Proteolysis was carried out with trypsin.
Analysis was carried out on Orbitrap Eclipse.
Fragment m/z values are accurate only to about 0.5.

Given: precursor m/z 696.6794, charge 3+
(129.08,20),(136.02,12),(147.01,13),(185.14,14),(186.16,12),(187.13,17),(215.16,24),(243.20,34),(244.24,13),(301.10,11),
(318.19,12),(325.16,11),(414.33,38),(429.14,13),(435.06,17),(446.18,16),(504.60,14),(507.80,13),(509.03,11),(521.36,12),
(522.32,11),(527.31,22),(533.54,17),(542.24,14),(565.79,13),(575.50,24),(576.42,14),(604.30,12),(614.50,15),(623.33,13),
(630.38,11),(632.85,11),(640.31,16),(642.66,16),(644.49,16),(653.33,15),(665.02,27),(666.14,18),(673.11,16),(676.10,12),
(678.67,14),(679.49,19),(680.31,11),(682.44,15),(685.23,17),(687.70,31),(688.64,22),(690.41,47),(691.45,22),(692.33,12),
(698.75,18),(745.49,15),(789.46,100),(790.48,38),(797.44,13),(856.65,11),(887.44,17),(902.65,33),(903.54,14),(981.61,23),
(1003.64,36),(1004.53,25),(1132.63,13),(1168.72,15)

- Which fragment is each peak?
  147.01 is y1 +K; 318.19 is y3 +GN; 446.18 is y4 +Q; 575.50 is y5 +E; 690.41 is y6 +D; 789.46 is y7 +V; 902.65 is y8 +I; 1003.64 is y9 +T; 630.38 is y13++; 243.20 is b2 +IE; 527.31 is b5 +VNA; 614.50 is b6 +S; 507.80 is b12++; 215.16 is a2; 691.45 is y6 isotope; 790.48 is y7 isotope; 903.54 is y8 isotope; 1004.53 is y9 isotope

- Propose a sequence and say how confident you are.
  IEVNASAGSGAGATIVDEQGNK
Posterior probability: 99%
Not ruled out: n/a

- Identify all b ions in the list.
  b2, b5, b6 and b12.

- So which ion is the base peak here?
  Assignment for m/z 789.46: y7, i.e. the last 7 residues (VDEQGNK), charge 1+.

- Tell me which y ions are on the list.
  y1, y3, y4, y5, y6, y7, y8, y9 and y13.

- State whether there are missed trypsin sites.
  Missed cleavages: none.